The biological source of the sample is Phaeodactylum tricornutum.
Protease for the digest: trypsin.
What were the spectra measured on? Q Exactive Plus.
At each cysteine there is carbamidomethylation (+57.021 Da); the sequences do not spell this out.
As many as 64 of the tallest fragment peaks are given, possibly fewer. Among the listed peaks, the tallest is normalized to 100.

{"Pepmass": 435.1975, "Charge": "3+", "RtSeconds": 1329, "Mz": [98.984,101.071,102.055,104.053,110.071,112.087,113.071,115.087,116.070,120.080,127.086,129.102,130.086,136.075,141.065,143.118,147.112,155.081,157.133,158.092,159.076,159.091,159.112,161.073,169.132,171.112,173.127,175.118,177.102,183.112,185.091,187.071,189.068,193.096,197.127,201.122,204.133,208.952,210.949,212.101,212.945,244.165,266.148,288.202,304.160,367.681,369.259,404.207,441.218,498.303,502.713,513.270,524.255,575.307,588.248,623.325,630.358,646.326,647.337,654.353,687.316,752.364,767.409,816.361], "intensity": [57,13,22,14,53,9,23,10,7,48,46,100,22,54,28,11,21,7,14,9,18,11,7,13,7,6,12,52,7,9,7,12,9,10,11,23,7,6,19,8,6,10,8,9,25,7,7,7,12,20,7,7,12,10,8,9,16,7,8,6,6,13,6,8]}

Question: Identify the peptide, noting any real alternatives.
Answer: ADLGMEVM[Oxidation]HER
Confidence: firm

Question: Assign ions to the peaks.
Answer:
175.118 → y1
304.160 → y2
441.218 → y3
588.248 → y4
687.316 → y5
816.361 → y6
502.713 → y8++
187.071 → b2
158.092 → y1-NH3
524.255 → y4-CH4SO
623.325 → y5-CH4SO
752.364 → y6-CH4SO
159.076 → a2
102.055 → imm. E
104.053 → imm. M
110.071 → imm. H
112.087 → imm. R-NH3

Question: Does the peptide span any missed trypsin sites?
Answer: Missed sites: 0.

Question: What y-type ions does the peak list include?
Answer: y1, y2, y3, y4, y5, y6 and y8.

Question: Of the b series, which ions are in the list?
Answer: b2.